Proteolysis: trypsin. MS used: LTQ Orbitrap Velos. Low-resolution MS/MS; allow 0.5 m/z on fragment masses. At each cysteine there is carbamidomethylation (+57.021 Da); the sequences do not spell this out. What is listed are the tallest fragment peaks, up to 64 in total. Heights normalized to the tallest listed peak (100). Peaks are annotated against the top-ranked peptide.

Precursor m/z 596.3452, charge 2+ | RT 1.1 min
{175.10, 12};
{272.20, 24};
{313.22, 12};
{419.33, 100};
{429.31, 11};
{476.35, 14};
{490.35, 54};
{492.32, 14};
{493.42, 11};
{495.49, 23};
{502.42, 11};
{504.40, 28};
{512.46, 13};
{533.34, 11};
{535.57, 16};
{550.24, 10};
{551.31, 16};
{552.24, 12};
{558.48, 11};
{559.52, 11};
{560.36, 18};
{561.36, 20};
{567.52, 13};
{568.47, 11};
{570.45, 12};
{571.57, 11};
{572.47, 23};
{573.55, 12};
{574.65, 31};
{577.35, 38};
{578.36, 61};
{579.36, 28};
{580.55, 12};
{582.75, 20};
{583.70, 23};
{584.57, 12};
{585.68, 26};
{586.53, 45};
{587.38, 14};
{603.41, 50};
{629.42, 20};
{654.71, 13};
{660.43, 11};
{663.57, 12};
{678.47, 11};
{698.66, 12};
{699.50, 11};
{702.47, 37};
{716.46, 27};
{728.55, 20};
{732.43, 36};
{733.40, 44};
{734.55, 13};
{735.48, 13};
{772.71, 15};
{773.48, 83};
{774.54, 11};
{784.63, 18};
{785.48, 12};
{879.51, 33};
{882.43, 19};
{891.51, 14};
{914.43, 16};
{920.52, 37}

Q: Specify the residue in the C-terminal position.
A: That is arginine (R).

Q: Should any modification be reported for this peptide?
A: No, none to report.

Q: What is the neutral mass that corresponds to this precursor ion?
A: 1190.676 Da; that is (m/z − 1.00728) times 2.

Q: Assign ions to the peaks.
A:
175.10 y1
272.20 y2
313.22 b3
419.33 y3
476.35 b4
490.35 y4
504.40 y8²⁺
603.41 y5
702.47 b6
716.46 y6
773.48 b7
774.54 b7 isotope
879.51 y7
920.52 b8

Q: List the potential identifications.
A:
* IAQYILAFPR, firm, 99%

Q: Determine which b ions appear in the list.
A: b3, b4, b6, b7 and b8.

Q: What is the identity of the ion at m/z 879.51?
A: The ion observed at m/z 879.51 is y7. It represents the last 7 residues (YILAFPR), charge 1+.

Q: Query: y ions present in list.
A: y1, y2, y3, y4, y5, y6, y7 and y8.

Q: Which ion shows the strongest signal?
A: m/z 419.33, ion y3, the last 3 residues (FPR), charge 1+.